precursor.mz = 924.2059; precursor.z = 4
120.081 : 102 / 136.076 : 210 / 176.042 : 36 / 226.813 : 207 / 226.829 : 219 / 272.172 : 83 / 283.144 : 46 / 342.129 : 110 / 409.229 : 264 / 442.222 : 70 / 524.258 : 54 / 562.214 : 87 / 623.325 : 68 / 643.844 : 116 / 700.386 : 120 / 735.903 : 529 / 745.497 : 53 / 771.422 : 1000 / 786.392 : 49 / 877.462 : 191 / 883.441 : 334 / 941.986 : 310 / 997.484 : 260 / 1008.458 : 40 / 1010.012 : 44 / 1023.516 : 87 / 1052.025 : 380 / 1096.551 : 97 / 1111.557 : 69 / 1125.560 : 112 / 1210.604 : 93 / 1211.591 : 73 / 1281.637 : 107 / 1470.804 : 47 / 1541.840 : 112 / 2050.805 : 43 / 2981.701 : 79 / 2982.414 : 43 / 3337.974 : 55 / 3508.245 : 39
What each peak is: 272.172 [y2 +PR], 409.229 [y3 +H], 524.258 [y4 +D], 623.325 [y5 +V], 786.392 [y6 +Y], 883.441 [y7 +P], 442.222 [y7^2+], 997.484 [y8 +N], 1096.551 [y9 +V], 1210.604 [y10 +N], 1281.637 [y11 +A], 643.844 [b8^2+], 700.386 [b9^2+ +L], 1470.804 [b10 +A], 735.903 [b10^2+], 1541.840 [b11 +A], 771.422 [b11^2+], 877.462 [b13^2+ +PD], 941.986 [b14^2+ +E], 1023.516 [b15^2+ +Y], 1052.025 [b16^2+ +G], 1125.560 [b17^2+ +F], 342.129 [internal-PDE], 562.214 [internal-PDEYG], 120.081 [immonium F], 136.076 [immonium Y]
Possible sequences:
- [+304.2071]-ERPPTTWNLAAPDEYGFYANVNPYVDHPR: high
Modified residues: a TMTpro tag on the N-terminus | Chemical formula: C163[13C]7H242N42[15N]2O49 | Monoisotopic mass: 3692.7973 Da | Mass error: -0.8 ppm | Cleavages seen: 19 of 28 | Order taken from the database: E1-N8, P12-D13, P28-R29

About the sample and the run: The digesting enzyme was trypsin. The measurements were made on Orbitrap Fusion Lumos.